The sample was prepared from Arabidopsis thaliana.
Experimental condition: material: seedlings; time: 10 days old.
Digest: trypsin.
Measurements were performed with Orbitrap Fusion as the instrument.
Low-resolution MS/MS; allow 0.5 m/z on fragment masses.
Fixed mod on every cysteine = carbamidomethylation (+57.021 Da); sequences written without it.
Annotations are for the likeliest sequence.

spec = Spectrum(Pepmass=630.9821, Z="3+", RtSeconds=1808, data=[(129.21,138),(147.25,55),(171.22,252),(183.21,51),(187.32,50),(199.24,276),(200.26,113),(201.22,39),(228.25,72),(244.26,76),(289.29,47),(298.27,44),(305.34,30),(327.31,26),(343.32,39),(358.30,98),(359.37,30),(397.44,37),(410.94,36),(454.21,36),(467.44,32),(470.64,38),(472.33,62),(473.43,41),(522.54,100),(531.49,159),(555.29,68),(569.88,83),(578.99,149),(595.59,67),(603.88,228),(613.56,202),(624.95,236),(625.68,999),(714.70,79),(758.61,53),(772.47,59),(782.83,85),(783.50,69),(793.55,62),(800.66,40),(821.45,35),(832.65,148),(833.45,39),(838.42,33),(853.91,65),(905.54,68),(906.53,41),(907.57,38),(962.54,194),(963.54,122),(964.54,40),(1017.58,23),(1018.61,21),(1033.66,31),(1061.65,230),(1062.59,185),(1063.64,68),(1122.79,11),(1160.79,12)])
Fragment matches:
ion	m/z
y1 +K	147.25
y4 +PGG	358.30
y5 +N	472.33
y6++ +H	305.34
y8 +LA	793.55
y8++	397.44
y14++	782.83
y14+++	522.54
y15++ +V	832.65
b2 +QV	228.25
b3 +V	327.31
b7	838.42
y1-H2O	129.21
y5-H2O	454.21
b7-NH3	821.45
precursor-H2O+++	624.95
y4 13C	359.37
Putative IDs:
1. QVVHVDCIM[Oxidation]LAHNPGGK 99%
Theoretical neutral mass: 1889.9240 Da | Precursor mass error: +0.2 ppm | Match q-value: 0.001 | Observed mass: 1889.924 Da